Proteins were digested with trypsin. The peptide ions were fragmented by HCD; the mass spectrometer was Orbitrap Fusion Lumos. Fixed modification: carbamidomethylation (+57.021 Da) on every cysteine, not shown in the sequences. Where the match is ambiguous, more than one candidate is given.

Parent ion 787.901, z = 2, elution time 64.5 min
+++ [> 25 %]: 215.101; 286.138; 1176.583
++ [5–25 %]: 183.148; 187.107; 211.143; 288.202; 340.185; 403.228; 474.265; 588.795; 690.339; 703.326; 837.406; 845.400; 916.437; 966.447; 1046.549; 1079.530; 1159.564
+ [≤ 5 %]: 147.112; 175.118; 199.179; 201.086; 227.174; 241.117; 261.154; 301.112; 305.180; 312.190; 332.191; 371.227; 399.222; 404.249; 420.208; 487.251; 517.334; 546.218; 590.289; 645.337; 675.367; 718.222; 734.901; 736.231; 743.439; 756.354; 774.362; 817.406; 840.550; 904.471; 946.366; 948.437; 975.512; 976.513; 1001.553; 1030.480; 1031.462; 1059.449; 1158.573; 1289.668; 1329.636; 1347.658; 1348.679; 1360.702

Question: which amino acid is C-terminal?
K, that is, lysine.

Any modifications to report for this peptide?
No modification to report.

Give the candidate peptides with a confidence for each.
{"DVALPLEFTDAAANK": "99%"}

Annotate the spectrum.
| m/z | ion |
|---|---|
| 147.112 | y1 |
| 183.148 | int. LP-CO |
| 187.107 | a2 |
| 211.143 | int. LP |
| 215.101 | b2 |
| 261.154 | y2 |
| 286.138 | b3 |
| 332.191 | y3 |
| 340.185 | int. PLE |
| 371.227 | a4 |
| 399.222 | b4 |
| 403.228 | y4 |
| 474.265 | y5 |
| 487.251 | int. PLEF |
| 588.795 | y11++ |
| 645.337 | y12++ |
| 690.339 | y7 |
| 703.326 | int. PLEFTD |
| 837.406 | y8 |
| 948.437 | y9-H2O |
| 966.447 | y9 |
| 1079.530 | y10 |
| 1158.573 | y11-H2O |
| 1159.564 | y11-NH3 |
| 1176.583 | y11 |
| 1289.668 | y12 |
| 1360.702 | y13 |

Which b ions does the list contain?
b2, b3 and b4.

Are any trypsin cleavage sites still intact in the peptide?
No missed sites.